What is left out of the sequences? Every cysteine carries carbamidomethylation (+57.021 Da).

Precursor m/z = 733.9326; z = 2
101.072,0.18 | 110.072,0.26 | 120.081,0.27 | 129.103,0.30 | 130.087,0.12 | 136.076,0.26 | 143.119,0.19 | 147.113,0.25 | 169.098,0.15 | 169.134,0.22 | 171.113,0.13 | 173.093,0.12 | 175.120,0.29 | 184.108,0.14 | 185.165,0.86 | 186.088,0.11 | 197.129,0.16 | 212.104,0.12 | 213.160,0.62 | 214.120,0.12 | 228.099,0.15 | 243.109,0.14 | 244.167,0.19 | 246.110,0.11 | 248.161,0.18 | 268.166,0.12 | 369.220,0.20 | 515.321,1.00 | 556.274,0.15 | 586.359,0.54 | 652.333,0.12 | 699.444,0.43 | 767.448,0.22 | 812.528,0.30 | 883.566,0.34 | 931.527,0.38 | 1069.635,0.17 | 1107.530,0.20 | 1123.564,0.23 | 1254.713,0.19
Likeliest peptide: IVANGEALLAPAVTK, probability 0.99
Modifications: none
Formula: C66H115N17O20
Calculated mass: 1465.8504 Da
Mass error: +0.1 ppm
Source protein: Transcriptional regulatory protein LiaR (liaR9, A0ABY3Z2W8)
Protein's organism: Streptomyces rimosus
Stretches of unproven order: I1-V2, A3-N4, G5-E6, P11-V13
Ion assignments: 129.103 = y1-H2O, 130.087 = y1-NH3, 143.119 = int. VA-CO, 147.113 = y1, 169.098 = int. AP, 171.113 = int. VA, 185.165 = a2, 186.088 = int. AN, 213.160 = b2, 243.109 = int. ANG, 248.161 = y2, 268.166 = int. PAV, 515.321 = y5, 586.359 = y6, 699.444 = y7, 812.528 = y8, 883.566 = y9, 1069.635 = y11, 1254.713 = y13

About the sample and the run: This one is from Streptomyces rimosus subsp. rimosus. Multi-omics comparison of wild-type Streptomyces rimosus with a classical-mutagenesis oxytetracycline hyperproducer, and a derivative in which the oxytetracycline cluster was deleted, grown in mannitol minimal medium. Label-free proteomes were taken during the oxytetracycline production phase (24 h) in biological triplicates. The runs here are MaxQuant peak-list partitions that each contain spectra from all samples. Recorded for this sample: material: cells. The proteins had been digested by trypsin. The instrument in this experiment was Q Exactive HF. Note that fragments of known charge are reported as if singly charged.